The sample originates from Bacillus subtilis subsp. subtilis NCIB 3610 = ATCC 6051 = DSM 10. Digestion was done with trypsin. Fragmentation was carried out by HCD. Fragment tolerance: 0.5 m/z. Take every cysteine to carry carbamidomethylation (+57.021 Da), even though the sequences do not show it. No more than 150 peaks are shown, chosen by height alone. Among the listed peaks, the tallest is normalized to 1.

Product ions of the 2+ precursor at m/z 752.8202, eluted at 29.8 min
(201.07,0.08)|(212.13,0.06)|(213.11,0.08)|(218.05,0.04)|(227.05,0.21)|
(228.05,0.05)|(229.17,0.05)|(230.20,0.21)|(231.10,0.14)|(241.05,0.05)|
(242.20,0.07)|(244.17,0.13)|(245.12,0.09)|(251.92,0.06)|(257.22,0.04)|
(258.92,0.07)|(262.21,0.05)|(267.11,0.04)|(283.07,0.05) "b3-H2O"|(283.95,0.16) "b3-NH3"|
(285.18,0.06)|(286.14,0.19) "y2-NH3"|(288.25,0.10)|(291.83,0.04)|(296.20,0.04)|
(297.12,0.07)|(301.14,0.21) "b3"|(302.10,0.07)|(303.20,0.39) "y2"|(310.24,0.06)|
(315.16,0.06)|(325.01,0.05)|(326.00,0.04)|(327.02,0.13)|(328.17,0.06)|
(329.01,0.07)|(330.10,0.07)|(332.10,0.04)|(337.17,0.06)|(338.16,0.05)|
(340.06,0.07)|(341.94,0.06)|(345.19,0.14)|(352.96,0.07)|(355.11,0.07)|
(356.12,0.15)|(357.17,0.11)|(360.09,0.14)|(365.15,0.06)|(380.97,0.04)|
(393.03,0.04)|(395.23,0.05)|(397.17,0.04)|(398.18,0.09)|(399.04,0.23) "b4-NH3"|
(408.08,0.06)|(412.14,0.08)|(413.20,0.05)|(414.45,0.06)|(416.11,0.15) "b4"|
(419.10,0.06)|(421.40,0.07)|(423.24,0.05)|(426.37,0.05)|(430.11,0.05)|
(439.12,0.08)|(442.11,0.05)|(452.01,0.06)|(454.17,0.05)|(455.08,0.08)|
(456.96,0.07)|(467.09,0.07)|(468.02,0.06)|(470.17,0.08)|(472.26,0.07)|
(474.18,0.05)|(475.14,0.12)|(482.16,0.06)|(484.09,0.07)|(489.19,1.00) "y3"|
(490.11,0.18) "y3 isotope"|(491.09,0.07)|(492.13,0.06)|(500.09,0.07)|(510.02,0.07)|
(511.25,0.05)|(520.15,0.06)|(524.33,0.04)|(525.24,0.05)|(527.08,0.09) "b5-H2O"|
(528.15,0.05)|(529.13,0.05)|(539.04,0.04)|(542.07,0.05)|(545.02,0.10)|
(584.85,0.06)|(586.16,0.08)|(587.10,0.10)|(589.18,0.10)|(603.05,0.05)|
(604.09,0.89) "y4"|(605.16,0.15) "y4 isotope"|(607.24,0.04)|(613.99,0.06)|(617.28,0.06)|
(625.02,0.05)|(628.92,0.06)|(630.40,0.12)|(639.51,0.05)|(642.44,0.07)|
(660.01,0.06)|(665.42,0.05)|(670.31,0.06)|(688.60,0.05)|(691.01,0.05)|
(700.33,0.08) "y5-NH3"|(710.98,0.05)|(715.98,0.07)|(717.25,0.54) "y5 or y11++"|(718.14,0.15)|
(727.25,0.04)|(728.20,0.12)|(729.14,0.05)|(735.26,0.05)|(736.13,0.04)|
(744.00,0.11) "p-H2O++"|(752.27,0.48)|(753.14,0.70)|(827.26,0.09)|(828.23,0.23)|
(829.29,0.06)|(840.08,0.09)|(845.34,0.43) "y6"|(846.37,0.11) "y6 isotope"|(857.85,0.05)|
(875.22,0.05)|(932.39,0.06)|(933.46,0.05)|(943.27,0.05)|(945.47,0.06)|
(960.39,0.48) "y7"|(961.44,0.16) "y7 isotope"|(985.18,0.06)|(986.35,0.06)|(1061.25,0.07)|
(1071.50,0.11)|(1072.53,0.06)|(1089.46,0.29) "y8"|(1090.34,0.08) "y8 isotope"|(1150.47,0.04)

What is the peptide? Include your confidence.
ANDDEDQLDWQR
Confidence: secure, 99%

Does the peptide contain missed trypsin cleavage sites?
None were missed.

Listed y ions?
y2, y3, y4, y6, y7 and y8.

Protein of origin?
Putative ring-cleaving dioxygenase MhqO (mhqO, P96693), residues 222 to 233.

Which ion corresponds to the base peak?
m/z 489.19 corresponds to y3, i.e. the last 3 residues (WQR), charge 1+.